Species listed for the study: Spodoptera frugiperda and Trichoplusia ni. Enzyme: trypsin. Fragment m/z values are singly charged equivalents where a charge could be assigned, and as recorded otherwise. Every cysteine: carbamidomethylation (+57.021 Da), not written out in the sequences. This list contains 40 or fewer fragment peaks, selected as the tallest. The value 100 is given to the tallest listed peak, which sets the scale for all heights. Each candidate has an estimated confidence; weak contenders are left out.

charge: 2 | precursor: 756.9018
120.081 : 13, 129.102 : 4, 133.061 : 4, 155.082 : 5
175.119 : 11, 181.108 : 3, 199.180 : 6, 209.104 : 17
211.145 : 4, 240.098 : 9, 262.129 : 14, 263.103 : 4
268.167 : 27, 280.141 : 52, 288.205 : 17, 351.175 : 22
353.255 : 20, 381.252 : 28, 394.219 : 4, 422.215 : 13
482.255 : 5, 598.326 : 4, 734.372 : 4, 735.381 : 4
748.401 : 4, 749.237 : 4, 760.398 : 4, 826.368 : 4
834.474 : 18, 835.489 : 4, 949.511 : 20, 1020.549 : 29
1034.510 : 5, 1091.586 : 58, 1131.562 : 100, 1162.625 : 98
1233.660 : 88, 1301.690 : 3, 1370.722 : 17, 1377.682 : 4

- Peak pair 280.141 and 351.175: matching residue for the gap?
  A gap of 71.034 fits alanine (A), residue mass 71.037.

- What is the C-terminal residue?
  That is arginine (R).

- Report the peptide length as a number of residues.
  Number of residues: 15.

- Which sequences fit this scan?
  AAHAAAADFLQLASR - almost certain

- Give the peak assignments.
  {"1162.625": "y11", "1233.660": "y12", "1091.586": "y10", "280.141": "b3", "1020.549": "y9", "351.175": "b4", "949.511": "y8", "209.104": "internal AH", "1370.722": "y13", "262.129": "b3-H2O", "120.081": "immonium F", "422.215": "b5", "175.119": "y1", "394.219": "a5", "263.103": "internal DF", "181.108": "internal AH-CO"}

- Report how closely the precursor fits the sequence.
  theoretical_mz=756.8995; error=+3.0 ppm.

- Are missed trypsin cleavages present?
  There are none.